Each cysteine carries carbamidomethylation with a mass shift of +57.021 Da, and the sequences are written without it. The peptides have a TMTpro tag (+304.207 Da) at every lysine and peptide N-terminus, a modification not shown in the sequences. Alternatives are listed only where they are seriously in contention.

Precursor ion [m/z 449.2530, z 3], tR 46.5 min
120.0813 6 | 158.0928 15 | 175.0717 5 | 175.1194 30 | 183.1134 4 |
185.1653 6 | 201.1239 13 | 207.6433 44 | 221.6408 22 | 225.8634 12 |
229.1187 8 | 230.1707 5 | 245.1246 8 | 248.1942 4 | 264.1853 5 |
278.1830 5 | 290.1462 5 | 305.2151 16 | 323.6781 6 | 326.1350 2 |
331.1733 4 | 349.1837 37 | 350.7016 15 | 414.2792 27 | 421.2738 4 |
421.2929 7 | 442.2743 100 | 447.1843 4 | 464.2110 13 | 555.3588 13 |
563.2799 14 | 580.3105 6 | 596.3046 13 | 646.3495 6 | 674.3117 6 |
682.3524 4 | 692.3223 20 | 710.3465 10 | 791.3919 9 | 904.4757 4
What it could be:
1. HLVEVDSSR	99%
PTMs: only the fixed ones | Molecular formula: C51[13C]7H97N15[15N]2O19 | Calculated mass: 1344.7322 Da | Precursor mass error: +3.7 ppm | Protein match: Lamin B2 (Lmnb2, D3ZLC1) | Measured neutral mass: 1344.737 Da
Interpreted peaks:
ion	m/z
y1-NH3	158.0928
int(SS)	175.0717
y1	175.1194
int(VE-CO)	201.1239
b1^2	221.6408
int(VE)	229.1187
y2-NH3	245.1246
b2^2	278.1830
whole tag	305.2151
y3-H2O	331.1733
y3	349.1837
a1	414.2792
b1	442.2743
y4-NH3	447.1843
y4	464.2110
b2	555.3588
y5	563.2799
y6-H2O	674.3117
y6	692.3223
y7	791.3919
y8	904.4757

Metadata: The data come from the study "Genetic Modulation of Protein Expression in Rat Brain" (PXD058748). In terms of species, the sample is from Rattus norvegicus. Recorded for this sample: material: whole brain. Proteolysis: trypsin. Spectra from Orbitrap Fusion, fragmentation method HCD.